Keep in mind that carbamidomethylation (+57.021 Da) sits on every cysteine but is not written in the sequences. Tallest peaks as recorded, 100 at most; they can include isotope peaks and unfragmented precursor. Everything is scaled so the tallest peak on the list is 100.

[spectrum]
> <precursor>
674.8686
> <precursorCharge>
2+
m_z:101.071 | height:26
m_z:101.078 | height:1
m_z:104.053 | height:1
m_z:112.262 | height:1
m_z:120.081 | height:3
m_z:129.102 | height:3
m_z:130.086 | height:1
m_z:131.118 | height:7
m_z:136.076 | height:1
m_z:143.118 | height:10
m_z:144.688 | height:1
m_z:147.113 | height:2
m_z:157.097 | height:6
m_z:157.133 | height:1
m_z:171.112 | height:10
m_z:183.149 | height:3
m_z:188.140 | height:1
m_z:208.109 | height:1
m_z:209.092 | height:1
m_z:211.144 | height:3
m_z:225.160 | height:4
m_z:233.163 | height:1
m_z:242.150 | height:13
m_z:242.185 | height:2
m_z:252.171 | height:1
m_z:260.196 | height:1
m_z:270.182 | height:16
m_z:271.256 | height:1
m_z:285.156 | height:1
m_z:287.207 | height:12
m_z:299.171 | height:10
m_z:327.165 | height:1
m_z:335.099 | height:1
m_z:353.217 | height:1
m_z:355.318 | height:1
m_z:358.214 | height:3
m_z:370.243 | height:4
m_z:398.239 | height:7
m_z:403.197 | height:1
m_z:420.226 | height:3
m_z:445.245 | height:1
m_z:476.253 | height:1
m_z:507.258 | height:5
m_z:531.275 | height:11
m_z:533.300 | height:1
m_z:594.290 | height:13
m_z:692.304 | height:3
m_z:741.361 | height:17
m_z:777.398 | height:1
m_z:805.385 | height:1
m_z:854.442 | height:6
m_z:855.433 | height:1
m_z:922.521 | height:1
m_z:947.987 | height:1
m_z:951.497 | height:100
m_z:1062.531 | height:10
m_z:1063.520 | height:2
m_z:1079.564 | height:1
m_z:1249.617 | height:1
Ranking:
1) VGIQPLFSSCLK [0.99]
Formula: C61H101N15O17S | Theoretical neutral mass: 1347.7221 Da | Precursor error: +0.4 ppm | Bonds covered: 10 of 11 | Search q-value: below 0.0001 | From protein: NAD-dependent alcohol dehydrogenase (adh5, A0A060HK18) | Organism: Nitrososphaera viennensis
Ion assignments: 147.113 (y1), 260.196 (y2), 420.226 (y3), 507.258 (y4), 594.290 (y5), 741.361 (y6), 854.442 (y7), 951.497 (y8), 476.253 (y8^2), 1079.564 (y9), 157.097 (b2), 270.182 (b3), 398.239 (b4), 130.086 (y1-NH3), 403.197 (y3-NH3), 1062.531 (y9-NH3), 531.275 (y9-H2O^2), 252.171 (b3-H2O), 129.102 (a2), 242.185 (a3), 370.243 (a4), 143.118 (GI-CO internal), 171.112 (GI internal), 183.149 (PL-CO internal), 211.144 (PL internal), 242.150 (IQ internal), 299.171 (GIQ internal), 335.099 (SSC internal), 358.214 (PLF internal), 445.245 (PLFS internal), 692.304 (PLFSSC internal), 101.071 (immonium Q), 120.081 (immonium F)

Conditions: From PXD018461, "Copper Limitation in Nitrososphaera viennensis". Biological source: Nitrososphaera viennensis EN76. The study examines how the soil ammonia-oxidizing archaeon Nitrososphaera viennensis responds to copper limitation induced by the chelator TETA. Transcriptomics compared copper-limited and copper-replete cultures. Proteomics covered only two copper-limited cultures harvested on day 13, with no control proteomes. The sample: strain: EN76; material: cells; treatment: copper limitation (TETA chelator); time: 13 days; extract: TRIzol protein extract. The digesting enzyme was trypsin. Analysis was carried out on Q Exactive Plus. Fragment peaks have been charge-reduced to 1+ wherever their charge could be determined.